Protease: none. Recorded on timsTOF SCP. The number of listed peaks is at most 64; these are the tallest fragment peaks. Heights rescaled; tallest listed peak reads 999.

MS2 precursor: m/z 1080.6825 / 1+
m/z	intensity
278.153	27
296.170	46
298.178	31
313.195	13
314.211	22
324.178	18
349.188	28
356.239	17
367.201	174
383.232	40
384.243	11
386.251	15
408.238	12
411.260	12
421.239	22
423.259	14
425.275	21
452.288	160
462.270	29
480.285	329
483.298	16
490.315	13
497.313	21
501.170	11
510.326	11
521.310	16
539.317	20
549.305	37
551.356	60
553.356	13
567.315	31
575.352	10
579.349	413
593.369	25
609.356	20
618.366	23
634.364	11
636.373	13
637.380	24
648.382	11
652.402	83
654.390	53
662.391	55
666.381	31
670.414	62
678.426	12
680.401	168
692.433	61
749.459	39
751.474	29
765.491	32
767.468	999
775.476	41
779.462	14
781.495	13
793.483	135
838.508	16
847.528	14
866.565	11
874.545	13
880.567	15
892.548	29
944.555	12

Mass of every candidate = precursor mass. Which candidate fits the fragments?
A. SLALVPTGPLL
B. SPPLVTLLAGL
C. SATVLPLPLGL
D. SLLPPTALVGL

Answer D: SLLPPTALVGL. Ion matches (b and y): 1 for A, 1 for B, 2 for C and 9 for D.

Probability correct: 0.99
Peak annotations: 767.468 = y8 | 579.349 = PPTALV internal | 480.285 = PPTAL internal | 367.201 = PPTA internal | 680.401 = b7 | 793.483 = b8 | 652.402 = y7-H2O | 670.414 = y7 | 662.391 = b7-H2O | 775.476 = b8-H2O | 383.232 = PTAL internal | 749.459 = y8-H2O | 765.491 = a8 | 892.548 = b9 | 314.211 = b3 | 609.356 = b6 | 539.317 = PTALVG internal | 880.567 = y9 | 874.545 = b9-H2O | 411.260 = b4